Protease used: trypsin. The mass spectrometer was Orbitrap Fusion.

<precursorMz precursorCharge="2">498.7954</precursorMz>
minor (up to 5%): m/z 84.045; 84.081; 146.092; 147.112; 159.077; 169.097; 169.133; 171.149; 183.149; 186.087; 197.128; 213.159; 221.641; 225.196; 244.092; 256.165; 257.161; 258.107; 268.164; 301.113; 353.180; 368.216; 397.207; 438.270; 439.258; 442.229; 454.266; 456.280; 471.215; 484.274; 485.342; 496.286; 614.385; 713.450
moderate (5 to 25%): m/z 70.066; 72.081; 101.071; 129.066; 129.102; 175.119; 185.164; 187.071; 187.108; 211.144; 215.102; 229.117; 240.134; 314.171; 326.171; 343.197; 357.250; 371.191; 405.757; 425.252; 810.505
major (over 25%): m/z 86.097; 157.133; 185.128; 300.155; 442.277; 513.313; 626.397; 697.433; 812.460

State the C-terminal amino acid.
Arginine, i.e. R.

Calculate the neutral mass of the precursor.
995.576 Da. Working: subtract the proton mass 1.00728 from the m/z, then multiply by 2.

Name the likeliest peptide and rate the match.
- ALDALAPAVR | 0.99

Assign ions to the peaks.
imm. P at 70.066, imm. V at 72.081, imm. L/I at 86.097, a2 at 157.133, internal-DA-CO at 159.077, internal-AP at 169.097, y1 at 175.119, b2 at 185.128, internal-DA at 187.071, internal-LD at 229.117, internal-APA at 240.134, internal-ALA at 256.165, y5++ at 257.161, internal-PAV at 268.164, b3 at 300.155, a4 at 343.197, b4-H2O at 353.180, b4 at 371.191, y4-NH3 at 425.252, y4 at 442.277, y9-H2O++ at 454.266, a5 at 456.280, b5 at 484.274, y5-NH3 at 496.286, y5 at 513.313, y6 at 626.397, y7 at 697.433, y8 at 812.460